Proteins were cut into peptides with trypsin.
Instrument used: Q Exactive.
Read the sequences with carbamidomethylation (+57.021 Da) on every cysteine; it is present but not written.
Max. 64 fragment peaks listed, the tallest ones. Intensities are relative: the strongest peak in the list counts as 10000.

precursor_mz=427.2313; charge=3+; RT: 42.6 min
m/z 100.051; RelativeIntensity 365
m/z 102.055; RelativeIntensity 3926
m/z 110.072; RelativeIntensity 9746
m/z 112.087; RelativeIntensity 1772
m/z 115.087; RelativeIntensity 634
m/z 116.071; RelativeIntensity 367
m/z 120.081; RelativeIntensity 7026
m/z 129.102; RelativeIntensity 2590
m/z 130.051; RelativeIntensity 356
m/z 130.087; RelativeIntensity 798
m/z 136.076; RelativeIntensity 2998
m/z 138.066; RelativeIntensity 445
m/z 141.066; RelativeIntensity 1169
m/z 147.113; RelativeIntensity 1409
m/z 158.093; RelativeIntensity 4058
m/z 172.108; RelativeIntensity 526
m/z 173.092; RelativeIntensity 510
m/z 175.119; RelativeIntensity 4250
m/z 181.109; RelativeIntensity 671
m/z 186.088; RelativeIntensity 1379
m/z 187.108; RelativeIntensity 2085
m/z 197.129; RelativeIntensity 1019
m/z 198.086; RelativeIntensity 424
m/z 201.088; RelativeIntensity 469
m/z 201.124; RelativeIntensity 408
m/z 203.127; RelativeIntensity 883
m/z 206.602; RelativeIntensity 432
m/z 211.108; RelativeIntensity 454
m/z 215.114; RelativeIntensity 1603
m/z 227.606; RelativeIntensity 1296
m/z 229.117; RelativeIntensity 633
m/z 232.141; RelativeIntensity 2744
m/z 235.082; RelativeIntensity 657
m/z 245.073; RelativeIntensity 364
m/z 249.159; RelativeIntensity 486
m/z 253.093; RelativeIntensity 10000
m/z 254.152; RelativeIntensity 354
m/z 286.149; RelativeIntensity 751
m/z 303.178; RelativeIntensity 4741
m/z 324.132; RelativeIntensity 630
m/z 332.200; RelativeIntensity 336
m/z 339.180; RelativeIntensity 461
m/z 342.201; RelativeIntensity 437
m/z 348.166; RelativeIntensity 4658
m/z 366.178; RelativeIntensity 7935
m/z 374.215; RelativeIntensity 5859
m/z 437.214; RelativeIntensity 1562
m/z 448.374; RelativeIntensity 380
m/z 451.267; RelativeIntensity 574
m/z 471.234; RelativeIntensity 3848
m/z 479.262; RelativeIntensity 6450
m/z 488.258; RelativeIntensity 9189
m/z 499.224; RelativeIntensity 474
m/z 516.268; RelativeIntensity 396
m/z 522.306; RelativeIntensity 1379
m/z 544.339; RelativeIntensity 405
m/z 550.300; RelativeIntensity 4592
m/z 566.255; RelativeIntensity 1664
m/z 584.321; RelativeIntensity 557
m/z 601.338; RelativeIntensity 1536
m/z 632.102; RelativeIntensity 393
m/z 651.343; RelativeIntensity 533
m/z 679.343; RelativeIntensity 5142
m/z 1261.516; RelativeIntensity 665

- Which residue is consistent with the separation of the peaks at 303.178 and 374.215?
  The residue matching the gap of 71.037 is alanine (A), residue mass 71.037.

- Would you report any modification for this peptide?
  Modifications to report: none.

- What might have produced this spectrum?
  - HDILAELNAAGR - confident

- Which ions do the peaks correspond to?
  immonium E	102.055
immonium H	110.072
immonium R-NH3	112.087
y1-NH3+	158.093
int. AE-CO	173.092
y1+	175.119
int. NA	186.088
int. AE	201.088
int. DI-CO	201.124
y2-NH3+	215.114
int. DI	229.117
y2+	232.141
b2-H2O+	235.082
b2+	253.093
y3-NH3+	286.149
y3+	303.178
int. DIL	342.201
b3-H2O+	348.166
b3+	366.178
y4+	374.215
a4+	451.267
y5-NH3+	471.234
b4+	479.262
y5+	488.258
b10-NH3++	516.268
a5+	522.306
b5+	550.300
y6-NH3+	584.321
y6+	601.338
a6+	651.343
b6+	679.343